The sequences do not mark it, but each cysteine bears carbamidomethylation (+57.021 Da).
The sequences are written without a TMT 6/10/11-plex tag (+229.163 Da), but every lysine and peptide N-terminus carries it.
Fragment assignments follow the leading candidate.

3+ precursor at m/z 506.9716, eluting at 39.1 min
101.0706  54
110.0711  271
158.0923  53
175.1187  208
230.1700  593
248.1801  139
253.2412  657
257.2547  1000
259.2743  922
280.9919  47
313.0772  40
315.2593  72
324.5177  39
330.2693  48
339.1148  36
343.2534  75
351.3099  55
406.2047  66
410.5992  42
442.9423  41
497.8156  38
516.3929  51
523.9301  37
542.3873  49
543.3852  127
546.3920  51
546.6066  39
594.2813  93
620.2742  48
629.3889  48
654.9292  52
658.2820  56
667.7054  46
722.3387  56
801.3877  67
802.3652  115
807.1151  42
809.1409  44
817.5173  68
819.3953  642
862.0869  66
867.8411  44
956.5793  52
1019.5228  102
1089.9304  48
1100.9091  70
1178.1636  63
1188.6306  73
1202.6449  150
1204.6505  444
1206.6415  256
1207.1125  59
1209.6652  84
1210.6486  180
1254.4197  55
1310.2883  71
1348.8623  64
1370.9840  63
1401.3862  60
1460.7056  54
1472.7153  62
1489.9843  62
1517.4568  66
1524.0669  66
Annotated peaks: 175.12: y1, 406.20: y4, 594.28: y6, 722.34: y7, 819.40: y8, 343.25: b1, 629.39: b8 2+, 158.09: y1-NH3, 801.39: y8-H2O, 802.37: y8-NH3, 315.26: a1, 101.07: imm. Q, 230.17: tag ion
Best candidate: IKPQSTGSSR
Assignment confidence: 99%
Modifications: only the fixed ones
Molecular formula: C59[13C]8H117N17[15N]2O20
Monoisotopic mass: 1517.8931 Da
Backbone bonds with an ion: 7 of 9
Source protein: Uncharacterized protein (MGAL_10B092265B, A0A8B6EPN5)
Taxon: Mytilus galloprovincialis
Measured neutral mass: 1517.893 Da
Order taken from the database: S5-T6, G7-S8

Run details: Source species: Mytilus galloprovincialis. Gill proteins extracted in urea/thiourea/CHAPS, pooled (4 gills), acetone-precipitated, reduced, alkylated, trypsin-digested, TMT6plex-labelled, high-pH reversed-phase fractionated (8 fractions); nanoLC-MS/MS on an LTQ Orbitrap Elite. Sample details: run type: fraction series; material: gills; mixed conditions: control, solvent control (acetone) and TDCPP 10 µg/L at 7 and 28 days; extract: high pH reversed-phase peptide fraction; fraction: fraction 8. enzyme=trypsin. The peptides were measured on LTQ Orbitrap Elite.